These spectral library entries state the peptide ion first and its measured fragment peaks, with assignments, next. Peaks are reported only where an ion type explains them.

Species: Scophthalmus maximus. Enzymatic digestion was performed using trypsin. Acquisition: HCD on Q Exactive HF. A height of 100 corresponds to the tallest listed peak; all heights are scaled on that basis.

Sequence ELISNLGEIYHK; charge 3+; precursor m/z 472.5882
1) 110.071;13.46 (immonium H)
2) 129.102;18.49 (y1-18)
3) 147.113;17.43 (y1)
4) 215.139;52.25 (a2)
5) 225.124;15.59 (b2-18)
6) 243.132;19.09 (b2)
7) 284.171;24.34 (y2)
8) 430.238;12.43 (y7^2)
9) 447.234;19.68 (y3)
10) 487.257;15.60 (y8^2)
11) 522.263;26.79 (y9-17^2)
12) 530.774;58.02 (y9^2)
13) 560.314;15.90 (y4)
14) 587.316;14.36 (y10^2)
15) 689.357;19.53 (y5)
16) 746.383;100.00 (y6)
17) 859.468;36.81 (y7)
18) 973.511;12.95 (y8)
19) 1060.535;17.94 (y9)
Probability correct: 0.99

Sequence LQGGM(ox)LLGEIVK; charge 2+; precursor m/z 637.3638
1) 129.102;13.27 (y1-18)
2) 130.086;7.81 (y1-17)
3) 147.113;19.74 (y1)
4) 186.088;6.37 (QG internal)
5) 199.181;8.50 (LL-28 internal)
6) 214.156;4.90 (a2)
7) 225.123;21.98 (b2-17)
8) 227.176;3.48 (LL internal)
9) 242.150;49.46 (b2)
10) 246.182;11.97 (y2)
11) 262.086;3.48 (GGM(ox) internal)
12) 299.171;7.26 (b3)
13) 359.267;6.81 (y3)
14) 375.170;3.30 (GGM(ox)L internal)
15) 486.198;6.54 (b5-17)
16) 545.330;27.44 (y5)
17) 571.815;21.36 (y11-18^2)
18) 580.818;8.81 (y11^2)
19) 599.287;3.88 (b6-17)
20) 658.415;19.18 (y6)
21) 771.506;12.74 (y7)
22) 911.552;4.40 (y9-64)
23) 918.526;4.40 (y8)
24) 968.578;45.29 (y10-64)
25) 975.546;7.95 (y9)
26) 1032.576;100.00 (y10)
27) 1143.611;3.43 (y11-17)
Probability correct: 0.99

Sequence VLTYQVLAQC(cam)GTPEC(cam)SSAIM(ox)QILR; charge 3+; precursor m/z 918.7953
1) 133.043;20.68 (immonium C(cam))
2) 136.076;31.11 (immonium Y)
3) 175.120;48.69 (y1)
4) 185.165;24.77 (a2)
5) 213.160;21.63 (b2)
6) 227.103;27.55 (PE internal)
7) 228.135;15.47 (QV internal)
8) 288.203;30.92 (y2)
9) 605.333;18.82 (b5)
10) 676.380;29.00 (y5)
11) 704.395;29.44 (b6)
12) 710.850;100.00 (y12^2)
13) 789.458;21.84 (y6)
14) 817.486;13.93 (b7)
15) 860.496;18.13 (y7)
16) 871.480;21.84 (b8-17)
17) 947.529;23.88 (y8)
18) 1016.590;11.82 (b9)
19) 1034.571;21.00 (y9)
20) 1177.569;13.80 (y10-17)
21) 1194.612;33.22 (y10)
22) 1212.589;20.42 (y21-17^2)
23) 1420.702;59.89 (y12)
Probability correct: 0.99

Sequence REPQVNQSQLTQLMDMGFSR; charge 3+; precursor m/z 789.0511
1) 120.081;18.30 (immonium F)
2) 175.119;18.87 (y1)
3) 286.150;23.24 (b2)
4) 426.721;26.01 (b7^2)
5) 466.241;30.16 (y4)
6) 470.240;19.49 (b8^2)
7) 511.257;20.97 (b4)
8) 534.263;19.62 (b9^2)
9) 590.813;27.89 (b10^2)
10) 597.286;38.64 (y5)
11) 610.328;33.45 (b5)
12) 632.323;31.55 (b11-18^2)
13) 696.353;16.93 (b12-18^2)
14) 753.382;29.33 (b13-17^2)
15) 783.048;19.35 (precursor-18^3)
16) 843.349;100.00 (y7)
17) 852.424;20.63 (b7)
18) 956.435;43.92 (y8)
19) 1067.521;46.98 (b9)
20) 1084.493;30.95 (y9)
21) 1180.607;25.35 (b10)
22) 1185.545;41.50 (y10)
Probability correct: 0.99

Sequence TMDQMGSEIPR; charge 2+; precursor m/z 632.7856
1) 175.119;39.15 (y1)
2) 205.101;71.51 (a2)
3) 233.096;28.80 (b2)
4) 272.172;37.05 (y2)
5) 348.123;12.03 (b3)
6) 385.257;15.51 (y3)
7) 476.182;11.12 (b4)
8) 601.325;12.72 (y5)
9) 658.352;100.00 (y6)
10) 789.393;54.14 (y7)
11) 900.430;10.75 (y8-17)
12) 917.452;28.54 (y8)
13) 1032.478;79.98 (y9)
Probability correct: 0.99